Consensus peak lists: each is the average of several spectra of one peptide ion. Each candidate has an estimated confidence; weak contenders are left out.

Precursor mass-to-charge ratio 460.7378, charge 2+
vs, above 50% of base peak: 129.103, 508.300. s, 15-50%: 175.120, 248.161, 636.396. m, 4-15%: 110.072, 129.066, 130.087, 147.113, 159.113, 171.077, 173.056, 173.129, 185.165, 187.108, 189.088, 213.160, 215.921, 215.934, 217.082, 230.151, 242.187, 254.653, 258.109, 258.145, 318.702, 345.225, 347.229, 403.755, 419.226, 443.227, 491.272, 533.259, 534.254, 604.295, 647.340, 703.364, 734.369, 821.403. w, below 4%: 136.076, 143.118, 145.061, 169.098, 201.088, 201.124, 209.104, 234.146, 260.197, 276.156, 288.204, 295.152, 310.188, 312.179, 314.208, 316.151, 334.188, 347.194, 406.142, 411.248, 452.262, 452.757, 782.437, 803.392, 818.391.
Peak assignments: 147.113 [y1], 248.161 [y2], 419.226 [y4], 534.254 [y5], 647.340 [y6], 734.369 [y7], 821.403 [y8], 187.108 [b2], 129.103 [y1-18], 130.087 [y1-17], 230.151 [y2-18], 803.392 [y8-18], 169.098 [b2-18], 159.113 [a2], 316.151 [internal SID]
What it could be:
* VSSIDGNTK	99%
PTMs: none
Molecular formula: C37H65N11O16
Monoisotopic mass: 919.4611 Da
Intensity explained: 39%
Organism: Escherichia coli
Stretches of unproven order: G6-N7

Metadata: Taxonomy: Escherichia coli. How were the ions fragmented? By HCD.